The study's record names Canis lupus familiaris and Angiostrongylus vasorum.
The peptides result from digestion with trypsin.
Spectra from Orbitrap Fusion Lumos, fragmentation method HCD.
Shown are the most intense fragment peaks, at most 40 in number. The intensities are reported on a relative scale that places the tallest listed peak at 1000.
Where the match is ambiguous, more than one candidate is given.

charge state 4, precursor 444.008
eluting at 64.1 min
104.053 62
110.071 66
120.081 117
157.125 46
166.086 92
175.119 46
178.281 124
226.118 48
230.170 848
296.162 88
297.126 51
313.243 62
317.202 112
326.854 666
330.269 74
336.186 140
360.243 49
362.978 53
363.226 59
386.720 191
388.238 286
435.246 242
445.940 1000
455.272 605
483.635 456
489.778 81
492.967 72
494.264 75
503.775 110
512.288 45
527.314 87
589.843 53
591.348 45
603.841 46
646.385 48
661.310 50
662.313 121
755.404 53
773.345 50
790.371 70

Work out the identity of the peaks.
104.053 -> imm(M), 110.071 -> imm(H), 120.081 -> imm(F), 166.086 -> y1, 230.170 -> cleaved tag, 297.126 -> y2, 317.202 -> b1, 336.186 -> b7+++, 360.243 -> a2, 386.720 -> b5++, 388.238 -> b2, 435.246 -> b6++, 455.272 -> b8+++, 492.967 -> b9+++, 503.775 -> b7++, 755.404 -> b5-NH3

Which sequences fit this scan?
1) (+229.16)-SAPMRPHK(+229.16)IMF - high, 99%